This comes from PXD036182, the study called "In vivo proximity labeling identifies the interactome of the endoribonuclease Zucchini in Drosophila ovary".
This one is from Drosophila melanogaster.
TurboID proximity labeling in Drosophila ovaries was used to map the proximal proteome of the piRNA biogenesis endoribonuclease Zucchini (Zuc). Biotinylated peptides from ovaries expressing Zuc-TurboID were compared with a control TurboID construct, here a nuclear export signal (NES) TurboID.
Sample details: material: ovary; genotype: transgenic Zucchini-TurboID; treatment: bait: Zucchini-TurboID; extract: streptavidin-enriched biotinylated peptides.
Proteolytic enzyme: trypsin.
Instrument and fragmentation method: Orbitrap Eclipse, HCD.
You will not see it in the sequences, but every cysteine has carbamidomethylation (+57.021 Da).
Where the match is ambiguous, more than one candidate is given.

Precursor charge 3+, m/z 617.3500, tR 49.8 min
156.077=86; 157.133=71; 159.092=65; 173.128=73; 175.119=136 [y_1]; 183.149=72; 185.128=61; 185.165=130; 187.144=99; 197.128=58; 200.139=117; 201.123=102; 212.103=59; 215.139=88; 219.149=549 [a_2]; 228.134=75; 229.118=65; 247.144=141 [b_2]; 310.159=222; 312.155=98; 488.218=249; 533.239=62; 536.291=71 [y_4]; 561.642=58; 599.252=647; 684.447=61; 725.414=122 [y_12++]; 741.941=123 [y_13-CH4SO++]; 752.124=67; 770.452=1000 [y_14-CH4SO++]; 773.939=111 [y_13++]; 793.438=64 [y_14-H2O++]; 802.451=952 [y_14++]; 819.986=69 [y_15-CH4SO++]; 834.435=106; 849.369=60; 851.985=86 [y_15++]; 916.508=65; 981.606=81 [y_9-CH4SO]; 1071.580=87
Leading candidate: FVGPFTRPVVTIM(ox)TLR [fairly confident]
Formula: C86H140N22O21S; Calculated mass: 1849.0284 Da; Explained intensity: 54%; Cleavages seen: 6 of 15; Protein: LD30122p (Vap33, Q9W4N8); Location: 20-35; Measured neutral mass: 1849.028 Da; Order taken from the database: F5-I12, M13-L15